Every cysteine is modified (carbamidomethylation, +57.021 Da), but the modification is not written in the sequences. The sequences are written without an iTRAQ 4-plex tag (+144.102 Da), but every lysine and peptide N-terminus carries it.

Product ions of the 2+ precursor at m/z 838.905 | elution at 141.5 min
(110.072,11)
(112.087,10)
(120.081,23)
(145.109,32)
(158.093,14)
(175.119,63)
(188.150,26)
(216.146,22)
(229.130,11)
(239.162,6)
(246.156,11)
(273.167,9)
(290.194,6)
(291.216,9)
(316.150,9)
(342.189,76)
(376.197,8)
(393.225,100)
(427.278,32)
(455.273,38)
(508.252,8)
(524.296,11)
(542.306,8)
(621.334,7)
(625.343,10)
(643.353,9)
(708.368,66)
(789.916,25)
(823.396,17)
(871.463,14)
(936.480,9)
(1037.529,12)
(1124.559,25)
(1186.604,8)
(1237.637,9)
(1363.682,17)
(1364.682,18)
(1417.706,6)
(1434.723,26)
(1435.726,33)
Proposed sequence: AGS(+79.97)ISTLDSLDFAR
ID confidence: 99%
Intensity explained: 82%
Bonds covered: 13 of 13
Protein: RAB11-binding protein RELCH (Relch, Q148V7)
Protein's organism: Mus musculus
Fragment annotation:
(110.072,11) ?
(112.087,10) immonium R-NH3
(120.081,23) immonium F
(145.109,32) whole tag
(158.093,14) y1-NH3
(175.119,63) y1
(188.150,26) a1
(216.146,22) b1
(229.130,11) y2-NH3
(239.162,6) ?
(246.156,11) y2
(273.167,9) b2
(290.194,6) ?
(291.216,9) ?
(316.150,9) int LDS
(342.189,76) b3-H3PO4
(376.197,8) y3-NH3
(393.225,100) y3
(427.278,32) ?
(455.273,38) b4-H3PO4
(508.252,8) y4
(524.296,11) ?
(542.306,8) b5-H3PO4
(621.334,7) y5
(625.343,10) ?
(643.353,9) b6-H3PO4
(708.368,66) y6
(789.916,25) precursor-H3PO4²⁺
(823.396,17) y7
(871.463,14) b8-H3PO4
(936.480,9) y8
(1037.529,12) y9
(1124.559,25) y10
(1186.604,8) b11-H3PO4
(1237.637,9) y11
(1363.682,17) y13-H3PO4
(1364.682,18) y13-H3PO4 M+1
(1417.706,6) ?
(1434.723,26) ?
(1435.726,33) ?

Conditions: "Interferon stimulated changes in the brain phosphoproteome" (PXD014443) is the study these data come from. Taxon: Mus musculus. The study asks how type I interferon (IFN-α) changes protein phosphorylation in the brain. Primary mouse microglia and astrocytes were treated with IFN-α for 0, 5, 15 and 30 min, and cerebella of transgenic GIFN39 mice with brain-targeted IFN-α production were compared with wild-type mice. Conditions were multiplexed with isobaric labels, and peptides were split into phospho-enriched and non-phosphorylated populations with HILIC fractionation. Urea/thiourea lysis, reduction/alkylation, trypsin digestion, 4-plex iTRAQ labelling, phosphopeptide enrichment into single, multi and non-phosphorylated pools, offline HILIC fractionation (10 fractions), DDA on Q Exactive Plus. The enzyme used for digestion was trypsin.